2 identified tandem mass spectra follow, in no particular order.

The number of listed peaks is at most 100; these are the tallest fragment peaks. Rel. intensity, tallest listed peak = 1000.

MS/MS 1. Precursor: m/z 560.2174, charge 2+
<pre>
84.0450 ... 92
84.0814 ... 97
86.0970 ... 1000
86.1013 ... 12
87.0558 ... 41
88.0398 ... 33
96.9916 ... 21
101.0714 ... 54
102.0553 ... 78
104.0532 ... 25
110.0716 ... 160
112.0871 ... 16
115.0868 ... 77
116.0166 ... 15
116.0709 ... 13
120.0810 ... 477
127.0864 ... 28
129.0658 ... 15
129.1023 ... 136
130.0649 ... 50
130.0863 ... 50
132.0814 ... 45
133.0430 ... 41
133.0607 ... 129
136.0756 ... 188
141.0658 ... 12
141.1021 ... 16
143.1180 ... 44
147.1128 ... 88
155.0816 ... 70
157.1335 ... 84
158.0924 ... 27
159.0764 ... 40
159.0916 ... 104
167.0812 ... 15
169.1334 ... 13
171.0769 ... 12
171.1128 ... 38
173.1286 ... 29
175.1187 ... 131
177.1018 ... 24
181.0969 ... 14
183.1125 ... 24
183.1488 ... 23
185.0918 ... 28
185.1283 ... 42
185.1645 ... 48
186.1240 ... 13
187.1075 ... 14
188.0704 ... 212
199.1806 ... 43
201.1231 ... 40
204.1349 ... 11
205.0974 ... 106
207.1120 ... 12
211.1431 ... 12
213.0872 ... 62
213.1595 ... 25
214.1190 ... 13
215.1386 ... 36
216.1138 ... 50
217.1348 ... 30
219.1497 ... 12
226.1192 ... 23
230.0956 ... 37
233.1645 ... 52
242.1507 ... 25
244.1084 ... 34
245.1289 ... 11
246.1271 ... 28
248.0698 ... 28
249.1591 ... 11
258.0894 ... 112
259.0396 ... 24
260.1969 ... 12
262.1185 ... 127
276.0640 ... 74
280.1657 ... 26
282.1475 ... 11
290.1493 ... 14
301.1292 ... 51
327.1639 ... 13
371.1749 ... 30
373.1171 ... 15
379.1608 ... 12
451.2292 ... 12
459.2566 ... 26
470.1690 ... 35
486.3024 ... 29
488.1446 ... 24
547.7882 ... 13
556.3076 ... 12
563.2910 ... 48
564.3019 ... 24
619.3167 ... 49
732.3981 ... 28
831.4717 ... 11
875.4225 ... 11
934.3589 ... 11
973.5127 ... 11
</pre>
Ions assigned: 86.0970 -> imm L/I | 88.0398 -> a_1 | 133.0430 -> imm C(cam) | 159.0916 -> imm W | 205.0974 -> y_1 | 244.1084 -> y_2-H2O | 248.0698 -> a_2 | 262.1185 -> y_2 | 276.0640 -> b_2 | 371.1749 -> int PC[Carbamidomethyl]I | 373.1171 -> b_3 | 470.1690 -> int C[Carbamidomethyl]PDP | 488.1446 -> b_4
What it could be:
1. DC[Carbamidomethyl]PDPC[Carbamidomethyl]IGW [high]
Modifications: carbamidomethylation on C2 and carbamidomethylation on C6
Precursor mass error: +3.7 ppm
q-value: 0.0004
Residues whose order the peaks leave open: D1-C2, P5-I7

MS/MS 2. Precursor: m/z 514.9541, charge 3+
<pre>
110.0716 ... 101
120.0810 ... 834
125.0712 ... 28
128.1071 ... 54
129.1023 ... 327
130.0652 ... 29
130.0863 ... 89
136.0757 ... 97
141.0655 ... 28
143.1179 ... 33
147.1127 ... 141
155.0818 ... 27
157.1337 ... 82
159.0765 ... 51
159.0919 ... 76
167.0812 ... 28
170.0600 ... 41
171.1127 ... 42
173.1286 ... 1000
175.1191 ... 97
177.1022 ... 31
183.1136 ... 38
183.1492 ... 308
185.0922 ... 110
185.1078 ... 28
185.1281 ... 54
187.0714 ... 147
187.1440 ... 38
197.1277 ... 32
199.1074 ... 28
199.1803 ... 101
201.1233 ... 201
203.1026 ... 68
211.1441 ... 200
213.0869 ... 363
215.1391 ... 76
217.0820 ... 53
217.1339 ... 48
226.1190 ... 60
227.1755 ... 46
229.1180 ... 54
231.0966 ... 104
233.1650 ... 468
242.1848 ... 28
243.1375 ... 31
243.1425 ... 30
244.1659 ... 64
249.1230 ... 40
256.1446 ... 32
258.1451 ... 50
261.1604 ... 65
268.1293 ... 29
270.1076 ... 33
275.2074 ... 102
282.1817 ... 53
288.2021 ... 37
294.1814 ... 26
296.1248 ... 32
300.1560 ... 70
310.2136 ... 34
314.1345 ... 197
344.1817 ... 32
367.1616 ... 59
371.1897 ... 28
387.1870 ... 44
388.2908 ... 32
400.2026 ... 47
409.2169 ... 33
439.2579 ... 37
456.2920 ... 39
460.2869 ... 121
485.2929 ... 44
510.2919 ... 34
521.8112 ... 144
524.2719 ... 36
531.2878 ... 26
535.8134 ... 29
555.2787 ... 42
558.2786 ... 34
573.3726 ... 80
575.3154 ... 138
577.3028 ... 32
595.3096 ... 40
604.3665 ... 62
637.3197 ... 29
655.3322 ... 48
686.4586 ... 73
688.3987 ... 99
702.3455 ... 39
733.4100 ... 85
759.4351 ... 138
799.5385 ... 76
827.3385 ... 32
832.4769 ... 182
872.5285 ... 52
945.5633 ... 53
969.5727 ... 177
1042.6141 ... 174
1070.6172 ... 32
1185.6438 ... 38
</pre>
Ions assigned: 120.0810 -> imm F | 129.1023 -> y_1-H2O | 130.0863 -> y_1-NH3 | 147.1127 -> y_1 | 233.1650 -> a_2 | 261.1604 -> b_2 | 275.2074 -> y_2 | 282.1817 -> int PLA | 296.1248 -> int PDT-H2O | 300.1560 -> int ALD | 314.1345 -> int PDT | 371.1897 -> int ALDA | 460.2869 -> y_4 | 485.2929 -> y_9^2 | 510.2919 -> int PLALD | 524.2719 -> int PDTPL | 535.8134 -> y_10^2 | 575.3154 -> y_5 | 595.3096 -> int PDTPLA | 688.3987 -> y_6 | 759.4351 -> y_7 | 969.5727 -> y_9 | 1070.6172 -> y_10 | 1185.6438 -> y_11
What it could be:
1. LFPDTPLALDANKK [high]
Modifications: none
Precursor mass error: -3.2 ppm
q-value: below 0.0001
Residues whose order the peaks leave open: L1-F2, P6-L7, A11-N12
Likely also present: SLGEIPIVESEIKK, charge 3, m/z 514.63; its peaks: 201.1233 -> b_2 | 258.1451 -> b_3 | 387.1870 -> b_4 | 388.2908 -> y_3 | 604.3665 -> y_5 | 733.4100 -> y_6 | 832.4769 -> y_7 | 945.5633 -> y_8 | 1042.6141 -> y_9

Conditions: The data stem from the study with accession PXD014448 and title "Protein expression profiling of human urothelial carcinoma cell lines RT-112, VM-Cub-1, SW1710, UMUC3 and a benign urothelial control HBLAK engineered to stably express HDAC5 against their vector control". The sample under study is from Homo sapiens. The study examines how stable lentiviral overexpression of HDAC5 changes the proteome of four urothelial carcinoma cell lines (RT112, VM-Cub-1, SW1710, UM-UC-3), each compared with its vector-only control. A benign immortalized urothelial cell line (HBLAK) with vector only was included as a non-cancerous reference. Cells lysed in urea/thiourea/CHAPS buffer, proteins stacked in acrylamide gel, in-gel trypsin digestion; label-free LC-MS on Ultimate 3000 RSLC with 2 h gradient and Q Exactive Plus, data-dependent top10; MaxQuant LFQ. Conditions of this sample: strain: SW1710; material: cultured cells; genotype: empty vector control; health: urothelial carcinoma; medium: DMEM GlutaMAX with 10% fetal calf serum. The protease here was trypsin. Ions fragmented via HCD.